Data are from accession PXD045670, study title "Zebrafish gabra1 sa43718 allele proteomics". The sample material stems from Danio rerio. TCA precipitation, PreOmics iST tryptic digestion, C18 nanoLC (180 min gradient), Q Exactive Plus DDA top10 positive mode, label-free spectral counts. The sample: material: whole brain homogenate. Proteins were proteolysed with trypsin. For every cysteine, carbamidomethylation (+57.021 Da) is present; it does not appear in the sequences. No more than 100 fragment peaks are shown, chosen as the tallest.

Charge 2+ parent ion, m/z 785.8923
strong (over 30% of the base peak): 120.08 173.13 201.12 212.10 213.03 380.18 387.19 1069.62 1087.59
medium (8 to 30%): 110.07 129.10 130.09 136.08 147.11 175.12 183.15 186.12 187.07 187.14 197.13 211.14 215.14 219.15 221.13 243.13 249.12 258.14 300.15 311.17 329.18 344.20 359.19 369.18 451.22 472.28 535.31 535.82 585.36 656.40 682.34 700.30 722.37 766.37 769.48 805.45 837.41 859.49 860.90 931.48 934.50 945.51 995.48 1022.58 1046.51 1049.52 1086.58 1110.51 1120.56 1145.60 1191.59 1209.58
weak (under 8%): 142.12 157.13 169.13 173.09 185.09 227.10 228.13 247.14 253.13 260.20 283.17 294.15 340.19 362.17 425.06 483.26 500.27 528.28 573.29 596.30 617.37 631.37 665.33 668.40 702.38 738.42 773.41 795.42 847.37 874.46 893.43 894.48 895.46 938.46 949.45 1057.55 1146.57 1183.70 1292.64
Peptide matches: {"ITFVDGTATLEM[+15.9949]TR": 0.99}
Theoretical neutral mass: 1569.7709 Da
Backbone bonds with an ion: 9 of 13
From protein: Titin isoform X1 (ttn.2, A0AC58GHF7)
Taxon: Danio rerio
What each peak is:
120.08,imm(F)
344.20,b3-H2O
1110.51,y10
197.13,b2-H2O
1046.51,y10-CH4SO
175.12,y1
931.48,y9-CH4SO
215.14,b2
995.48,y9
837.41,y7
187.14,a2
766.37,y6
1209.58,y11
702.38,y6-CH4SO
773.41,y7-CH4SO
665.33,y5
874.46,y8-CH4SO
1292.64,y12-CH4SO
938.46,y8
Likely interfering peptide: SLGEIPIVENELKK (2+), giving y1 147.11, b2 201.12, b3 258.14, b4 387.19, b5 500.27, y5 631.37, y7 859.49, y9 1069.62